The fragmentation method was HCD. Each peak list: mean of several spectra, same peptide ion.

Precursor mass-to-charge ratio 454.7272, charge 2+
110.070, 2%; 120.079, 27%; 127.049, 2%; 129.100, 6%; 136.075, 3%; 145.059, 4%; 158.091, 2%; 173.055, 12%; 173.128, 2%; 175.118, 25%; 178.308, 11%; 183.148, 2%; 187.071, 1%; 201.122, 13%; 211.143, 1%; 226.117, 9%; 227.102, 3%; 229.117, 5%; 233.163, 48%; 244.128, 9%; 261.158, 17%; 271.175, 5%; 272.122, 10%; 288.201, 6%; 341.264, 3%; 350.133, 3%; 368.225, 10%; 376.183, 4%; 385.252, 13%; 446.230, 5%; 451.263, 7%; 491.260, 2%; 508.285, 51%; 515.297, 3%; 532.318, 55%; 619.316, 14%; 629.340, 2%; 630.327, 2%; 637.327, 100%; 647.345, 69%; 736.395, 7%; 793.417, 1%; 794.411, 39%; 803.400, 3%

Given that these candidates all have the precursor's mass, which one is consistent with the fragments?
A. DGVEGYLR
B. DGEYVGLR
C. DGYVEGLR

DGVEGYLR, labeled A.

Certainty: 0.99
Peak assignments: 136.075 = Y immonium; 145.059 = a2; 158.091 = y1-NH3; 173.055 = b2; 175.118 = y1; 187.071 = int. EG; 201.122 = int. VE-CO; 229.117 = int. VE; 244.128 = a3; 271.175 = y2-NH3; 272.122 = b3; 288.201 = y2; 350.133 = int. EGY; 451.263 = y3; 491.260 = y4-NH3; 508.285 = y4; 619.316 = y5-H2O; 637.327 = y5; 736.395 = y6; 793.417 = y7